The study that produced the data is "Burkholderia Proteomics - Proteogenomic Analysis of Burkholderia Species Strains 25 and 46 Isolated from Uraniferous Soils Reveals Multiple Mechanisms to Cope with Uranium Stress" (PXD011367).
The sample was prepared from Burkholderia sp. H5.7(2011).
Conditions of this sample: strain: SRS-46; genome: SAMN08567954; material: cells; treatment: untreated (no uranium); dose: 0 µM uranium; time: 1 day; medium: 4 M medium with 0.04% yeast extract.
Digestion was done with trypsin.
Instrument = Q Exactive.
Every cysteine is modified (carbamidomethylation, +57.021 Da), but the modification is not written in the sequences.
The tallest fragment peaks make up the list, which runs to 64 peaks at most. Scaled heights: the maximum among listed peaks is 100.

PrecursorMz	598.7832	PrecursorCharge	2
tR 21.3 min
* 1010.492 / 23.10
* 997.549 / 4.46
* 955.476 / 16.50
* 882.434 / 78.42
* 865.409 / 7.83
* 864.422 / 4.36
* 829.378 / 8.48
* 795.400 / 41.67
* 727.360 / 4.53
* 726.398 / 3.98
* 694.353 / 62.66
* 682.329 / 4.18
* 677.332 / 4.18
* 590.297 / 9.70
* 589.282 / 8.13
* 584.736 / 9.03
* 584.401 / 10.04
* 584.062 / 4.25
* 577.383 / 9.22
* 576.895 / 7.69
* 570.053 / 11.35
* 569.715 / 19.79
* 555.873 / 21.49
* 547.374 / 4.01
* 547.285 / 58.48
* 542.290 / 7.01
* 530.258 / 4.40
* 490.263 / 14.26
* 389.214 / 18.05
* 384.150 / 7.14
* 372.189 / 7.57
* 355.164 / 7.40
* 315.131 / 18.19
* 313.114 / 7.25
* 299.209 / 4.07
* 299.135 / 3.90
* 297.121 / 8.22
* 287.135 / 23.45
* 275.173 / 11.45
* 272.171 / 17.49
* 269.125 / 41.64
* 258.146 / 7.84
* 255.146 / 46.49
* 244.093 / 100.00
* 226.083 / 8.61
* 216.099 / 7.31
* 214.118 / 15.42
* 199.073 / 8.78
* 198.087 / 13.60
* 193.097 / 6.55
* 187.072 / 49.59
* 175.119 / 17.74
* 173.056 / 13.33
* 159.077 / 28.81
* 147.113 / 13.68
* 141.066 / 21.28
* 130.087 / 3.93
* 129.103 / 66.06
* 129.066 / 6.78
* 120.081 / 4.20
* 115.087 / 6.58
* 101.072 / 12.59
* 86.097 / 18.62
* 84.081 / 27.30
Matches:
* ADGASTFGTNQK, firm, 99%
Molecular formula: C49H77N15O20
Monoisotopic mass: 1195.5469 Da
Precursor mass error: +4.1 ppm
Cleavages seen: 10 of 11
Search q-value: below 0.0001
Measured neutral mass: 1195.552 Da
Residues the ladder does not order: A1-D2
Peak assignments:
* 1010.492 / 23.10 "y10"
* 997.549 / 4.46 "?"
* 955.476 / 16.50 "?"
* 882.434 / 78.42 "y8"
* 865.409 / 7.83 "y8-NH3"
* 864.422 / 4.36 "y8-H2O"
* 829.378 / 8.48 "?"
* 795.400 / 41.67 "y7"
* 727.360 / 4.53 "?"
* 726.398 / 3.98 "?"
* 694.353 / 62.66 "y6"
* 682.329 / 4.18 "?"
* 677.332 / 4.18 "y6-NH3"
* 590.297 / 9.70 "?"
* 589.282 / 8.13 "?"
* 584.736 / 9.03 "?"
* 584.401 / 10.04 "?"
* 584.062 / 4.25 "?"
* 577.383 / 9.22 "?"
* 576.895 / 7.69 "?"
* 570.053 / 11.35 "?"
* 569.715 / 19.79 "?"
* 555.873 / 21.49 "?"
* 547.374 / 4.01 "?"
* 547.285 / 58.48 "y5"
* 542.290 / 7.01 "?"
* 530.258 / 4.40 "y5-NH3"
* 490.263 / 14.26 "y4"
* 389.214 / 18.05 "y3"
* 384.150 / 7.14 "b5-H2O"
* 372.189 / 7.57 "y3-NH3"
* 355.164 / 7.40 "?"
* 315.131 / 18.19 "b4"
* 313.114 / 7.25 "?"
* 299.209 / 4.07 "?"
* 299.135 / 3.90 "?"
* 297.121 / 8.22 "b4-H2O"
* 287.135 / 23.45 "a4"
* 275.173 / 11.45 "y2"
* 272.171 / 17.49 "?"
* 269.125 / 41.64 "?"
* 258.146 / 7.84 "y2-NH3"
* 255.146 / 46.49 "?"
* 244.093 / 100.00 "b3"
* 226.083 / 8.61 "b3-H2O"
* 216.099 / 7.31 "a3"
* 214.118 / 15.42 "?"
* 199.073 / 8.78 "?"
* 198.087 / 13.60 "?"
* 193.097 / 6.55 "?"
* 187.072 / 49.59 "b2"
* 175.119 / 17.74 "?"
* 173.056 / 13.33 "internal DG"
* 159.077 / 28.81 "a2"
* 147.113 / 13.68 "y1"
* 141.066 / 21.28 "?"
* 130.087 / 3.93 "y1-NH3"
* 129.103 / 66.06 "y1-H2O"
* 129.066 / 6.78 "internal GA"
* 120.081 / 4.20 "imm(F)"
* 115.087 / 6.58 "?"
* 101.072 / 12.59 "imm(Q)"
* 86.097 / 18.62 "?"
* 84.081 / 27.30 "imm(K-NH3)"